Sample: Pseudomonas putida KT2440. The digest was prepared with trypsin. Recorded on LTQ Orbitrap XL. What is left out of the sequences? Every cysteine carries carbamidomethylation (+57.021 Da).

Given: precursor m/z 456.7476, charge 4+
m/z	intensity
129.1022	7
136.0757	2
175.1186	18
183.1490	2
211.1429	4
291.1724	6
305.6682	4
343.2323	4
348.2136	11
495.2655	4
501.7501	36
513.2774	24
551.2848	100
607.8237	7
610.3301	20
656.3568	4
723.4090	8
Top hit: AGRIDPLVGREQEVER [90%]
Mass error: -2.0 ppm
Protein match: ATP-dependent serine protease (clpA, Q88FS5)
Position in protein: 186-201
Organism: Pseudomonas putida
Neutral mass: 1822.961 Da
Matched peaks:
129.1022	7	none
136.0757	2	none
175.1186	18	y1
183.1490	2	internal-PL-CO
211.1429	4	internal-PL
291.1724	6	none
305.6682	4	b6(2+)
343.2323	4	none
348.2136	11	none
495.2655	4	b5-H2O
501.7501	36	y8(2+)
513.2774	24	b5
551.2848	100	y9(2+)
607.8237	7	y10(2+)
610.3301	20	b6
656.3568	4	y11(2+)
723.4090	8	b7